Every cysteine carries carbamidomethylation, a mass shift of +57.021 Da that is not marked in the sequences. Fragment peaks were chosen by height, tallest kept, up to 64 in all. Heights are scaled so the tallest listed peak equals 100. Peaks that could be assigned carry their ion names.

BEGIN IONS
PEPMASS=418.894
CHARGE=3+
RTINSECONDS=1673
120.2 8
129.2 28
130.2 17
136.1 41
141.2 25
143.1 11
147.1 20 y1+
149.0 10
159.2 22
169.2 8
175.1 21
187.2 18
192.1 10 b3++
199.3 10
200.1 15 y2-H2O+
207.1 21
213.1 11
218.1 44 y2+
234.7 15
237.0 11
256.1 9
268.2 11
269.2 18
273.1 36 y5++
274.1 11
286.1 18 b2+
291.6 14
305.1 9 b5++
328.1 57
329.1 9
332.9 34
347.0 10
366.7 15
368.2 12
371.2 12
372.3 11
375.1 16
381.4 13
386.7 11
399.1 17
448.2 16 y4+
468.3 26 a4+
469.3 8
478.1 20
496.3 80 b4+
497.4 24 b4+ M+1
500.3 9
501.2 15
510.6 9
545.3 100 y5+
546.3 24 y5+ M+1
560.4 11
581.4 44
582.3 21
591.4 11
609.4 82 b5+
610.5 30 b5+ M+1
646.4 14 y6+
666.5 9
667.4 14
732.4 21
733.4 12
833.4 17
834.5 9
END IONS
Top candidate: ERPLLTPDDAK [99%]
Mods: none; Monoisotopic mass: 1253.6616 Da; Explained intensity: 41%; Bond coverage: 8 of 10; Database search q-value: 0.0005; Protein match: C4-dicarboxylate ABC transporter (dctP, A0A1S1P477); Location: 162-172; Protein's organism: Methylorubrum extorquens; Order not fixed by the main ion series: E1-R2

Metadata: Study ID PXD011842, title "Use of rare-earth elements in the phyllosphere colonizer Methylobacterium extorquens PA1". The sample was obtained from Methylorubrum extorquens PA1. The sample: strain: PA1; material: bacterial cells; setting: in planta (Arabidopsis thaliana phyllosphere). Proteins were subjected to digestion with trypsin. Data were collected with HCD fragmentation on Orbitrap Fusion. Fragment m/z values are accurate only to about 0.5.